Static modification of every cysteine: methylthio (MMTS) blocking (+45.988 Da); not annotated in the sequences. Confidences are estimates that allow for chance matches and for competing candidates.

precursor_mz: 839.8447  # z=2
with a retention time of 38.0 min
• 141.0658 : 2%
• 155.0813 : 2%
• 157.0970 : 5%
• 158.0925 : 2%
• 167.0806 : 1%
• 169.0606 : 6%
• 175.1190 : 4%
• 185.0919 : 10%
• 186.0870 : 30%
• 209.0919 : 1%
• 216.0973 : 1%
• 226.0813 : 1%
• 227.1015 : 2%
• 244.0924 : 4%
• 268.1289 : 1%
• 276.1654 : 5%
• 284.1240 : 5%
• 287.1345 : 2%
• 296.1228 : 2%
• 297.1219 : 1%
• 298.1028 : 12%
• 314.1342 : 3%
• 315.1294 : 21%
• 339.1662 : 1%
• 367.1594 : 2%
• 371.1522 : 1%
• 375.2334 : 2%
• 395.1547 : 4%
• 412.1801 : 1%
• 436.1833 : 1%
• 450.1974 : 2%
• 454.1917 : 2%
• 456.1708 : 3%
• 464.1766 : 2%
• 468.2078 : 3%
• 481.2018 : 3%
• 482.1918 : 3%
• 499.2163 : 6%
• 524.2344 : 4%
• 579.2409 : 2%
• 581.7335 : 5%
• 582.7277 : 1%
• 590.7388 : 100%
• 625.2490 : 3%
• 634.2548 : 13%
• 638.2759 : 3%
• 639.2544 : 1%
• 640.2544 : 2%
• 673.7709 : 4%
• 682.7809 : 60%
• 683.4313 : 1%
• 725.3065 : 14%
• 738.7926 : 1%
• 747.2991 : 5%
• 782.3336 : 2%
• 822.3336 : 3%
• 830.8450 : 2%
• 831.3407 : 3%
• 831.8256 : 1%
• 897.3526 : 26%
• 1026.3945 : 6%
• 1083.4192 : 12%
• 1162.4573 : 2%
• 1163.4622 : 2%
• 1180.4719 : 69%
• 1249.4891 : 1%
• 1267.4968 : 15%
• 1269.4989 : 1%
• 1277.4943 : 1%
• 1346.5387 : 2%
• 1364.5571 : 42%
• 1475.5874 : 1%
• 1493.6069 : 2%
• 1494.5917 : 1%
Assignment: ANEPSPGEGDSNCVTR
Match probability: 99%
Competing matches: none in contention
Modified residues: only the fixed ones
Formula: C64H103N21O28S2
Theoretical neutral mass: 1677.6723 Da
Mass error: +1.5 ppm
Intensity explained: 96%
Cleavages seen: 13 of 15
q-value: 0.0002
Protein: Ceruloplasmin (Cp, P13635)
Protein positions: 161-176
Peak identities:
155.0813 → int. PG
157.0970 → int. PS-CO
158.0925 → a2
167.0806 → int. PS-H2O
169.0606 → b2-NH3
175.1190 → y1
185.0919 → int. PS
186.0870 → b2
209.0919 → int. EP-H2O
216.0973 → int. NE-CO
226.0813 → int. NE-H2O
227.1015 → int. EP
244.0924 → int. NE
276.1654 → y2
284.1240 → int. PGE
287.1345 → a3
296.1228 → int. EPS-H2O
297.1219 → b3-H2O
298.1028 → b3-NH3
314.1342 → int. EPS
315.1294 → b3
339.1662 → int. PSPG
375.2334 → y3
395.1547 → b4-NH3
412.1801 → b4
456.1708 → int. PGEGD
468.2078 → int. PSPGE
481.2018 → b5-H2O
482.1918 → b5-NH3
499.2163 → b5
524.2344 → y4
579.2409 → b6-NH3
581.7335 → y11-H2O^2
590.7388 → y11^2
625.2490 → y12-H2O^2
634.2548 → y12^2
638.2759 → y5
673.7709 → y13-H2O^2
682.7809 → y13^2
725.3065 → y6
738.7926 → y14-NH3^2
747.2991 → y14^2
782.3336 → b8
822.3336 → b9-NH3
830.8450 → precursor-H2O^2
831.3407 → precursor-H2O^2 iso1
897.3526 → y8
1026.3945 → y9
1083.4192 → y10
1162.4573 → y11-H2O
1163.4622 → y11-H2O iso1
1180.4719 → y11
1249.4891 → y12-H2O
1267.4968 → y12
1346.5387 → y13-H2O
1364.5571 → y13
1475.5874 → y14-H2O
1493.6069 → y14

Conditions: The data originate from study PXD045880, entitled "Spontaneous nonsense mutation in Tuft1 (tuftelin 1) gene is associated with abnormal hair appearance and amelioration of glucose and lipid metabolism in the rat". Species: Rattus norvegicus. Sample conditions: strain: BXH6 recombinant inbred; material: liver; genotype: wild type. The peptides come from proteins digested with trypsin. The peptide ions were fragmented by HCD; the mass spectrometer was Orbitrap Exploris 480.